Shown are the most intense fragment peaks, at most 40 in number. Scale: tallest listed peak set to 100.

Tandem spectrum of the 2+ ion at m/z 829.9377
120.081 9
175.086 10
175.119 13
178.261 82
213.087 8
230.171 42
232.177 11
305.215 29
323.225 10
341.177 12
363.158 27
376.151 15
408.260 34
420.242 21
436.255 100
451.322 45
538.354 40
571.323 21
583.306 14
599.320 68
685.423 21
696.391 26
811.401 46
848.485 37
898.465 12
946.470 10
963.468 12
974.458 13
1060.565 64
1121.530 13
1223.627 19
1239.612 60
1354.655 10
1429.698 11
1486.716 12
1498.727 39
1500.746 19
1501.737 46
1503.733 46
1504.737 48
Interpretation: [+304.2071]-MYPDYFSK[+304.2071]
Certainty: 90%
Mods: a TMTpro tag on the N-terminus and a TMTpro tag on K8 | Monoisotopic mass: 1657.8671 Da | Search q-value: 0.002 | Precursor neutral mass: 1657.861 Da | Cleavage: one end was not made by the enzyme
What each peak is: 120.081 [imm. F] | 213.087 [internal PD] | 305.215 [tag ion] | 376.151 [internal YPD] | 408.260 [a1+] | 436.255 [b1+] | 451.322 [y1+] | 538.354 [y2+] | 571.323 [a2+] | 599.320 [b2+] | 685.423 [y3+] | 811.401 [b4+] | 848.485 [y4+] | 946.470 [a5+] | 974.458 [b5+] | 1060.565 [y6+] | 1121.530 [b6+] | 1223.627 [y7+]

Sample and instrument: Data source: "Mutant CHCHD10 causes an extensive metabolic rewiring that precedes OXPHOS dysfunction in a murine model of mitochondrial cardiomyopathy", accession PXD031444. Sample organism: Mus musculus. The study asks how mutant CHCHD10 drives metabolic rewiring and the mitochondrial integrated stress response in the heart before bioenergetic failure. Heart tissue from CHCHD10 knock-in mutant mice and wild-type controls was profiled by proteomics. Sample conditions: material: heart. For digestion, trypsin was used. Which instrument and fragmentation? Orbitrap Fusion Lumos and HCD.